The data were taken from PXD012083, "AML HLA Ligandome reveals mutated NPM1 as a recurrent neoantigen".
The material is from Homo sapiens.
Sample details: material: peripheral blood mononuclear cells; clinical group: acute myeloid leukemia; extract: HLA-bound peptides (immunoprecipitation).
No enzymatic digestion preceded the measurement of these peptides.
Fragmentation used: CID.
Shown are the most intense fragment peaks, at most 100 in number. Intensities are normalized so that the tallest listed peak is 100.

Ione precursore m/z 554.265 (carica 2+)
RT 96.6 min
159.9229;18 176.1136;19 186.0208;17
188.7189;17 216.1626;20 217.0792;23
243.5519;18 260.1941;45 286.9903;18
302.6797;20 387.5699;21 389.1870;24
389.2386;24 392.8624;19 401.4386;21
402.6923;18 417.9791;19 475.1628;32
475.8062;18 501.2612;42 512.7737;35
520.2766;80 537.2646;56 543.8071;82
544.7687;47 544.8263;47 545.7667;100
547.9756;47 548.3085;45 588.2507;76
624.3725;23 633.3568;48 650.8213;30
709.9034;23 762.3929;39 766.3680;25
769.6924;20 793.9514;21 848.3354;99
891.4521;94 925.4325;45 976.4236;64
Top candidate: TDEEIMEKL (confident, 98%)
Mods: none
Intensity explained: 39%
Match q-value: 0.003
Protein: Serine/threonine-protein kinase PAK 2 (PAK2, Q13177)
Protein positions: 228-236
Taxon: Homo sapiens
Measured neutral mass: 1106.515 Da
Residues the ladder does not order: T1-D2
Matched peaks: b2 = 217.0792, y2 = 260.1941, y3 = 389.2386, b4 = 475.1628, y4 = 520.2766, b5 = 588.2507, y5 = 633.3568, y6 = 762.3929, b7 = 848.3354, y7 = 891.4521, b8 = 976.4236